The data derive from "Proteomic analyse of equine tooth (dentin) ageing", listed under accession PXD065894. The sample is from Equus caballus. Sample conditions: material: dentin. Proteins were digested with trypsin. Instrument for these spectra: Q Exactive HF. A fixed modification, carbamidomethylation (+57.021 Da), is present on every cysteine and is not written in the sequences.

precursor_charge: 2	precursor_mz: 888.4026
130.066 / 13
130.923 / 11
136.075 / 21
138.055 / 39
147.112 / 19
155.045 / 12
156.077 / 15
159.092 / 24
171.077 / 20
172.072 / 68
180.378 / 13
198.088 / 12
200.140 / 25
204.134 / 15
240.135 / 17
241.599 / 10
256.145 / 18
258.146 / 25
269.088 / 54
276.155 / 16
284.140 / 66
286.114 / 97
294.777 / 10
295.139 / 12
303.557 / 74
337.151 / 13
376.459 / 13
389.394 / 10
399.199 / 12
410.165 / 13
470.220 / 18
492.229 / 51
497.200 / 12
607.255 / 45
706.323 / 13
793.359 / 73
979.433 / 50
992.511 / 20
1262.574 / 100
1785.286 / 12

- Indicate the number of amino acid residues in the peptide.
  15 amino acid residues.

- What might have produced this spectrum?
  NGNLDPWWSVDSEEK [99%]

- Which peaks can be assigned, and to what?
  147.112 [y1], 276.155 [y2], 492.229 [y4], 607.255 [y5], 706.323 [y6], 793.359 [y7], 979.433 [y8], 1262.574 [y10], 172.072 [b2], 286.114 [b3], 399.199 [b4], 258.146 [y2-H2O], 155.045 [b2-NH3], 269.088 [b3-NH3], 497.200 [b5-NH3], 256.145 [PW-CO internal], 284.140 [PW internal], 470.220 [PWW internal], 159.092 [immonium W]